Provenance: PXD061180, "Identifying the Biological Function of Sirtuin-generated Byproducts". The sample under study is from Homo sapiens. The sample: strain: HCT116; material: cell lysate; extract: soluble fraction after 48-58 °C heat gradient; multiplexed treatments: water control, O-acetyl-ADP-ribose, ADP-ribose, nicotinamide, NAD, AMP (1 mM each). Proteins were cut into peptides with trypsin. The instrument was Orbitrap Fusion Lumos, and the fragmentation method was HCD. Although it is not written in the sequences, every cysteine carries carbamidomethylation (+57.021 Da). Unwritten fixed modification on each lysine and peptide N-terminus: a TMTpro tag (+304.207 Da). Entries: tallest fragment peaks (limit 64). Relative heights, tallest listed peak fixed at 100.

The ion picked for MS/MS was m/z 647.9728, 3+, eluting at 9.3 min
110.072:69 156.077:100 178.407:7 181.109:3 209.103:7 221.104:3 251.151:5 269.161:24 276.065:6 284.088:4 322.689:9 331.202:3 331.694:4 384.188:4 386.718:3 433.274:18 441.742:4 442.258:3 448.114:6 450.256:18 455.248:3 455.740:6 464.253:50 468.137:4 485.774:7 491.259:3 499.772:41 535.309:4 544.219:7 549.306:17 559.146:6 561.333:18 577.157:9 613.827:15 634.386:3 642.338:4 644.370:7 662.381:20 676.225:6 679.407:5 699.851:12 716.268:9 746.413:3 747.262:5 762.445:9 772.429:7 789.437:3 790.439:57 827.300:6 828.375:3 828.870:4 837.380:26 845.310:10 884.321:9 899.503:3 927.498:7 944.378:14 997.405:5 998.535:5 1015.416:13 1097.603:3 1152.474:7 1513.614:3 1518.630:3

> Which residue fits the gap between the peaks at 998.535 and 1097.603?
The gap is 99.068, which matches valine (V), residue mass 99.068.

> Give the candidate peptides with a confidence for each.
#1 QQTQHAVEGDCDIH (very strong)

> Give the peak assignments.
y1 (156.077), y2 (269.161), y3 (384.188), y4 (544.219), y6 (716.268), y7 (845.310), y8 (944.378), y9 (1015.416), y10 (1152.474), b1 (433.274), b2 (561.333), b3 (662.381), b4 (790.439), b5 (927.498), b5^2 (464.253), b6 (998.535), b6^2 (499.772), b7 (1097.603), b7^2 (549.306), b8^2 (613.827), b9^2 (642.338), b10^2 (699.851), b12^2 (837.380), y2-H2O (251.151), y7-H2O (827.300), y9-H2O (997.405), b3-H2O (644.370), b4-H2O (772.429), b5-H2O^2 (455.248), b5-NH3^2 (455.740), b6-NH3^2 (491.259), b12-H2O^2 (828.375), b12-NH3^2 (828.870), a3 (634.386), a4 (762.445), a5 (899.503), int(HA-CO) (181.109), int(HA) (209.103), int(DC) (276.065), int(GDCD) (448.114), H immonium (110.072)

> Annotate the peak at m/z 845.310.
The annotation at m/z 845.310 is y7, which stands for the last 7 residues (EGDCDIH), charge 1+.

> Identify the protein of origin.
Alpha-2-HS-glycoprotein (AHSG, P12763, Bos taurus), residues 104 to 117.